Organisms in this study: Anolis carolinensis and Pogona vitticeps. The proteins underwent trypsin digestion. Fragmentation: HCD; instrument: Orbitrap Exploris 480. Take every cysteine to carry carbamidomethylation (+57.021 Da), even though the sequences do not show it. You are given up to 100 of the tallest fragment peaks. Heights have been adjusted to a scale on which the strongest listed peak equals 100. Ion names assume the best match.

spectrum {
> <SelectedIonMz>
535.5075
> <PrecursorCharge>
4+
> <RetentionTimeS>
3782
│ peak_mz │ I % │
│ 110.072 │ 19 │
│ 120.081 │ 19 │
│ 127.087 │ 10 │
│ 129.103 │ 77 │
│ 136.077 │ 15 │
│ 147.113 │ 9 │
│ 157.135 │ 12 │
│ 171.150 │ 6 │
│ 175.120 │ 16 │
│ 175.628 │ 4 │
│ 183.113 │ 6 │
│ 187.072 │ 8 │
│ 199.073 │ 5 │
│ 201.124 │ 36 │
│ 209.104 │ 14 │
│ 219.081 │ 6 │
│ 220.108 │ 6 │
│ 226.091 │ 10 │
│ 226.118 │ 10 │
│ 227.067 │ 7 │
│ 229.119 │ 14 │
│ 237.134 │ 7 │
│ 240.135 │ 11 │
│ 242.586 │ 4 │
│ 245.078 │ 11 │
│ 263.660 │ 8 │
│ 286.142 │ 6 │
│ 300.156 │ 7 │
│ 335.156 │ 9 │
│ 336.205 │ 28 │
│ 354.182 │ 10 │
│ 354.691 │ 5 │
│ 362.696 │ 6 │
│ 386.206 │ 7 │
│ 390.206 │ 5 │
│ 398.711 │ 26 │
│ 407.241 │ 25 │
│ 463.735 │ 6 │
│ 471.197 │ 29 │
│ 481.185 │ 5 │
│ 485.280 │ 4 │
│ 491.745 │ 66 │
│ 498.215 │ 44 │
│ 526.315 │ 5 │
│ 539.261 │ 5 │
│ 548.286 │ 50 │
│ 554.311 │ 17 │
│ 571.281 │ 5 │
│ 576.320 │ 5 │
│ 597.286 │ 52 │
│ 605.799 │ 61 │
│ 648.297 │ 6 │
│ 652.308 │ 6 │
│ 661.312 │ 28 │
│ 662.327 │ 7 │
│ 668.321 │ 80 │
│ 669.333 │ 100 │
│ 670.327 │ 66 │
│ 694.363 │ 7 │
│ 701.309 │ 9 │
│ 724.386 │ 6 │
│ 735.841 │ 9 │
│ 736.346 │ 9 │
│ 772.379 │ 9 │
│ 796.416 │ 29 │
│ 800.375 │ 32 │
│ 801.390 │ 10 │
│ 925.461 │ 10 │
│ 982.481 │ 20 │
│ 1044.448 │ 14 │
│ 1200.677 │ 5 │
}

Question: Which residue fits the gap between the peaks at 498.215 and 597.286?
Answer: The two peaks differ by 99.071; this matches valine (V), residue mass 99.068.

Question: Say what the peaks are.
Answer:
- imm H, 110.072
- imm F, 120.081
- imm Y, 136.077
- a2+, 171.150
- y1+, 175.120
- GE internal, 187.072
- DL-CO internal, 201.124
- HA internal, 209.104
- ED-H2O internal, 227.067
- DL internal, 229.119
- VH internal, 237.134
- ED internal, 245.078
- DLG internal, 286.142
- LGE internal, 300.156
- y2+, 335.156
- b3+, 336.205
- GEKA internal, 386.206
- y6++, 398.711
- b4+, 407.241
- HAFD internal, 471.197
- y3-NH3+, 481.185
- y8++, 491.745
- y3+, 498.215
- a5+, 526.315
- y9++, 548.286
- b5+, 554.311
- y4+, 597.286
- y10++, 605.799
- y11-H2O++, 661.312
- y5+, 668.321
- b6+, 669.333
- y11++, 670.327
- y12++, 735.841
- b13++, 736.346
- a7+, 772.379
- y6+, 796.416
- b7+, 800.375
- y7+, 925.461
- y8+, 982.481
- b9+, 1044.448

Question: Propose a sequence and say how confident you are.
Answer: VVHAFDMEDLGEKAVYCR
Confidence: high, 99%